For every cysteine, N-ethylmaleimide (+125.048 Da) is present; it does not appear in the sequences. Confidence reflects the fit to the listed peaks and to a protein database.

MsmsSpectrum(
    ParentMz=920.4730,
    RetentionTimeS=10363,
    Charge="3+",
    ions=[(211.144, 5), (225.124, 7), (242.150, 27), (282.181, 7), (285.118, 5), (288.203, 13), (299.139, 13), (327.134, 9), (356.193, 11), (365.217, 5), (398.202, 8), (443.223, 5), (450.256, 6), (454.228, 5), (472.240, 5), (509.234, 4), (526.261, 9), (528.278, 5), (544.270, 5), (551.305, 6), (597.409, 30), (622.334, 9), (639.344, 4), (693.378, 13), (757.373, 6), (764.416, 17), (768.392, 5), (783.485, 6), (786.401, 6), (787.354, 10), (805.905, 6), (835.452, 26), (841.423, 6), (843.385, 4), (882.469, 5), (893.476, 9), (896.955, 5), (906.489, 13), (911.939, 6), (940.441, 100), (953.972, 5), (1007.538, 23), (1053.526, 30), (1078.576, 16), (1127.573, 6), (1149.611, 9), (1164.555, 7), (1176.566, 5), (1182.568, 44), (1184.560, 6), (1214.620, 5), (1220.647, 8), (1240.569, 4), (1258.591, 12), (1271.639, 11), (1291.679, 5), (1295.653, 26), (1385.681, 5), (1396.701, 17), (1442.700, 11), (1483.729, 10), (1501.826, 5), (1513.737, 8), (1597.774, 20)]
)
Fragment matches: int(PIA) (282.181); y4 (450.256); int(PSSSL) (472.240); y5 (551.305); y6 (622.334); y7 (693.378); y8 (764.416); b7 (787.354); b16++ (805.905); y9 (835.452); b17++ (841.423); y10 (906.489); b20-H2O++ (953.972); y11 (1007.538); y12 (1078.576); y13 (1149.611); y26-NH3++ (1214.620); y14 (1220.647); b12-H2O (1240.569); b12 (1258.591); y15 (1291.679); y17 (1501.826)
Best hit: DAKEQSQPSSSLPIAAAATAAAAATTTTK [almost certain]
PTMs: none
Monoisotopic mass: 2758.3985 Da
Mass error: -0.5 ppm
Observed mass: 2758.397 Da
Order not shown by the fragments: D1-Q7, P8-L12, P13-I14, T26-K29

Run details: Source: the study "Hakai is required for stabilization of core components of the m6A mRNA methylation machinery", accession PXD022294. Taxon: Drosophila melanogaster. S2R+ cells depleted by dsRNA over 6 days, MG132 for 6 h before RIPA lysis; SILAC heavy/light lysates mixed 1:1, in-gel trypsin digestion, C18 StageTips; LC-MS/MS on Q Exactive Plus, MaxQuant quantification. Sample details: strain: S2R+; material: cells; genotype: control knockdown (lacZ dsRNA). Proteins were subjected to digestion with trypsin. How were the spectra acquired? On Q Exactive Plus, using HCD.